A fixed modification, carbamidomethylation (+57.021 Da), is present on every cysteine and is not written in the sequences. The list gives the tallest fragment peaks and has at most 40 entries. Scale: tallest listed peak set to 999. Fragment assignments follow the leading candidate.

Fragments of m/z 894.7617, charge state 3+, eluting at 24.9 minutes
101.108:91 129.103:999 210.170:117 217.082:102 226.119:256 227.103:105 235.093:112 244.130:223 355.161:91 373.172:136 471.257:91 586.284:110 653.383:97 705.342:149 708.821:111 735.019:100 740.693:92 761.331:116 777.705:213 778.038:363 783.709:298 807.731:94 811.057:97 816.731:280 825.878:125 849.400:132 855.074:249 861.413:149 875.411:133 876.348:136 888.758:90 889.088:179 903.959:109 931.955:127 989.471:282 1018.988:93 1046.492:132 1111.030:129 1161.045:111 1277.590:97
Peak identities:
mz,ion
989.471,b18++
226.119,b2-H2O
244.130,b2
889.088,prec-NH3+++
705.342,y6
373.172,b3
875.411,b16++
1046.492,b19++
931.955,b17++
825.878,b15++
761.331,b7
235.093,y2
708.821,b13++
903.959,y16++
227.103,b2-NH3
217.082,y2-H2O
1277.590,y23++
1018.988,y18++
101.108,a1
471.257,LDNK internal
355.161,b3-H2O
888.758,prec-H2O+++
Peptide candidates:
#1 KDESSVDDAQANRPHVLDNKEVDT (near certain)
Share of listed intensity explained: 44%; Bond coverage: 13 of 23; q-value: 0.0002; Neutral mass: 2681.263 Da

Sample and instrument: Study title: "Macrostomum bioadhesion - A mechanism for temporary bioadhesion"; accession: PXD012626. Sample species: Macrostomum lignano. Sample details: strain: DV1; material: tail tissue; extract: deglycosylated. Digestion protease: Lys-N. Which instrument and fragmentation? Q Exactive and HCD.